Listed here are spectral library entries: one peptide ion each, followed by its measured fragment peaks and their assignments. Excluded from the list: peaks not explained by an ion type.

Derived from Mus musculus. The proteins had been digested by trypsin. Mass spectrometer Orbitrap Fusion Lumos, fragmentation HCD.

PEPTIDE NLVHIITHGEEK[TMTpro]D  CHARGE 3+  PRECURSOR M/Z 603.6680
110.07,728 immonium H
187.07,43 internal GE
195.09,61 internal HG
200.14,1000 a2
209.14,52 internal VH-CO
223.16,312 internal HI-CO
228.13,430 b2
237.13,244 internal VH
239.11,88 internal TH
251.15,229 internal HI
305.21,124 whole tag
310.18,37 b3-NH3
324.13,49 internal HGE
327.20,145 b3
350.22,222 internal LVH
364.24,97 internal HII
447.24,38 b4-NH3
463.30,39 internal LVHI
464.26,176 b4
465.28,68 internal HIIT
494.93,123 y10+++
509.76,303 y6++
560.28,136 y7++
562.35,47 internal EK[TMTpro]
566.35,235 y2
577.35,103 b5
616.83,121 y8++
673.37,179 y9++
677.38,45 y3-H2O
690.43,48 b6
695.39,202 y3
741.90,182 y10++
748.42,61 internal GEEK[TMTpro]
773.47,58 b7-H2O
791.43,45 y11++
824.43,96 y4
881.45,604 y5
1018.51,131 y6
1119.56,178 y7
1232.65,103 y8
Reliability: confident, 99%

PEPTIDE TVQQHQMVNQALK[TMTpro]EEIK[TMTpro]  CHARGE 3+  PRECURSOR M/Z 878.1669
101.07,200 immonium Q
110.07,213 immonium H
173.13,488 a2
201.12,281 b2
305.21,490 whole tag
394.18,241 internal QQH
451.32,1000 y1
457.24,189 b4
564.40,329 y2
566.31,374 a5
594.30,446 b5
684.44,342 y6++
693.45,198 y3
719.96,245 y7++
722.36,493 b6
822.50,287 y4
841.02,201 y9++
853.40,298 b7
890.54,213 y10++
1011.09,181 y12-H2O++
Reliability: confident, 99%